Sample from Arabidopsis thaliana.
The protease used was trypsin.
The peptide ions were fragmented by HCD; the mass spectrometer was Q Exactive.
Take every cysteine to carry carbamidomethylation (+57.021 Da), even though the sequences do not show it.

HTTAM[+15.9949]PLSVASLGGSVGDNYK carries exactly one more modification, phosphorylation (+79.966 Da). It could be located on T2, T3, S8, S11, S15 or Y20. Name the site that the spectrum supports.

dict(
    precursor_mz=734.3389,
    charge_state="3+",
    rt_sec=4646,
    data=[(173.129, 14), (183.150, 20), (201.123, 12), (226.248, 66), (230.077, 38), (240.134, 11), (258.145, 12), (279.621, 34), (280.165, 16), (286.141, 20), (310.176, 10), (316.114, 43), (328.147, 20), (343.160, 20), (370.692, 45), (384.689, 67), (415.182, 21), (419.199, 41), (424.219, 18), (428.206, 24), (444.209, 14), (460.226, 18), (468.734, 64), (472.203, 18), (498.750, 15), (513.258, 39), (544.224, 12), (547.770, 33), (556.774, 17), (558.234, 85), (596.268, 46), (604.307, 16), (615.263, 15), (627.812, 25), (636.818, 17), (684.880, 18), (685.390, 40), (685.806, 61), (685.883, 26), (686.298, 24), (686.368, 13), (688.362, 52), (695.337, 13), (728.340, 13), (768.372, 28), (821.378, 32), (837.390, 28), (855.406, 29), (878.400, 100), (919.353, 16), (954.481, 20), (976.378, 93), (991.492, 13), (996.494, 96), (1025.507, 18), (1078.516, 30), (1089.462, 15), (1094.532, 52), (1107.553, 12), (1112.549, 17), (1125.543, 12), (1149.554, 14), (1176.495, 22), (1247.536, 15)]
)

It is on S15, making the peptide HTTAM[+15.9949]PLSVASLGGS[+79.9663]VGDNYK. Supporting ion data: b11(2+) at 556.774, y9 at 976.378 and b11 at 1112.549. Fit: S15, not S11. Checked against y3 at 424.219, y5 at 596.268 and y6 at 695.337: S15 fits, no fit for Y20. Checked against b10(2+) at 513.258, b8 at 855.406 and y9 at 976.378: S15 fits, no fit for S8.

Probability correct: 0.99
Annotation: 173.129 -> internal-LS-28 | 201.123 -> internal-LS | 230.077 -> internal-DN | 240.134 -> internal-SVA-18 | 258.145 -> internal-SVA | 279.621 -> b5(2+) | 310.176 -> y2 | 328.147 -> b6(2+) | 384.689 -> b7(2+) | 419.199 -> b8-18(2+) | 424.219 -> y3 | 428.206 -> b8(2+) | 468.734 -> b9-18(2+) | 513.258 -> b10(2+) | 547.770 -> b11-18(2+) | 556.774 -> b11(2+) | 558.234 -> b5 | 596.268 -> y5 | 604.307 -> b12-18(2+) | 615.263 -> y12-18(2+) | 695.337 -> y6 | 728.340 -> precursor-18(3+) | 768.372 -> b7 | 821.378 -> y8-98 | 837.390 -> b8-18 | 855.406 -> b8 | 878.400 -> y9-98 | 919.353 -> y8 | 976.378 -> y9 | 991.492 -> y10-98 | 1025.507 -> b10 | 1078.516 -> y11-98 | 1089.462 -> y10 | 1094.532 -> b11-18 | 1112.549 -> b11 | 1149.554 -> y12-98 | 1176.495 -> y11 | 1247.536 -> y12